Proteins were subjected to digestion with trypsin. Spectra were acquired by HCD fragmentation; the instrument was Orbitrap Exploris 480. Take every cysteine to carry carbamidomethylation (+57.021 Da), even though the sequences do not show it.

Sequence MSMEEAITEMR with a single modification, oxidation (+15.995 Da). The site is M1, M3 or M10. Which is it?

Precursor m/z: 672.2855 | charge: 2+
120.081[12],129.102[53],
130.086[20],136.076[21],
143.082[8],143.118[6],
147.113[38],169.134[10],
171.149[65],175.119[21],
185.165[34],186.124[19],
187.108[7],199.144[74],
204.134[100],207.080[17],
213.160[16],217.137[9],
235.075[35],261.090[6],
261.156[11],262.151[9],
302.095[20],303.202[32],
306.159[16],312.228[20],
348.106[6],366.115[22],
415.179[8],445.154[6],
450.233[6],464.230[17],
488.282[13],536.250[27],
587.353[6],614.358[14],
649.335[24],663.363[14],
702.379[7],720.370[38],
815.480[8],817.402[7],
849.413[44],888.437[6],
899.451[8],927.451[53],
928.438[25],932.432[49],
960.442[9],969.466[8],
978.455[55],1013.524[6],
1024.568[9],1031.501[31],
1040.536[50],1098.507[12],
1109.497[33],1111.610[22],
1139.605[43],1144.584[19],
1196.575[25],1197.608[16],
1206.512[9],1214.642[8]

Compatible with b2+ at 235.075 and y9+ at 1109.497: M1. Not compatible: M3. The ion evidence from y6+ at 720.370, y7+ at 849.413 and y8+ at 978.455 matches a modified M1 and not a modification on M10. The site is M1, and the peptide is written M(+15.99)SMEEAITEMR.

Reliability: secure, 99%
Marked peaks: y1+ at 175.119 | a2+ at 207.080 | b2+ at 235.075 | y2+ at 306.159 | b3-H2O+ at 348.106 | b3+ at 366.115 | y4+ at 536.250 | y5+ at 649.335 | y6+ at 720.370 | y7+ at 849.413 | y8-H2O+ at 960.442 | y8+ at 978.455 | y9+ at 1109.497